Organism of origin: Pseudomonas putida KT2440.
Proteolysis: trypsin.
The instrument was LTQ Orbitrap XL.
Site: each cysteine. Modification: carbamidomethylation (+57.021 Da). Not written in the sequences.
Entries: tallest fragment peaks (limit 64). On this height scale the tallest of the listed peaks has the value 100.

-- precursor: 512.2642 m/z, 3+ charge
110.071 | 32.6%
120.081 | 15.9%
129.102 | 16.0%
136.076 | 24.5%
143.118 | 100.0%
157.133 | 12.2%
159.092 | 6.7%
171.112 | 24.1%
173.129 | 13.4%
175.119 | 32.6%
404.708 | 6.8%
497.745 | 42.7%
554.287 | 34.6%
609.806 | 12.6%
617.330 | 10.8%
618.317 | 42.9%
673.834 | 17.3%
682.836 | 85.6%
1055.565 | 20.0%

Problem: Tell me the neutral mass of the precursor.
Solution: Neutral mass: 1533.771 Da; formula: (m/z − 1.00728) × 3.

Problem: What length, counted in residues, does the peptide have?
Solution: 12 residues.

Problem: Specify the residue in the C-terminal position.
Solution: It is arginine (R).

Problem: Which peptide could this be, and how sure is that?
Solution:
#1 GLEQLWQAYRDR (99%)

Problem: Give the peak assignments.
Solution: 136.08 = Imm-Y, 143.12 = a_2, 159.09 = Imm-W, 171.11 = b_2, 175.12 = y_1, 404.71 = y_6(2+), 497.75 = y_7(2+), 554.29 = y_8(2+), 609.81 = y_9-NH3(2+), 618.32 = y_9(2+), 673.83 = y_10-H2O(2+), 682.84 = y_10(2+)

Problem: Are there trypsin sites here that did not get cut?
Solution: Uncut after R10; total 1.

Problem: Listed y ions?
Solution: y1, y6, y7, y8, y9 and y10.

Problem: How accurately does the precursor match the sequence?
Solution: Calculated m/z 512.2636 implies an error of +1.3 ppm.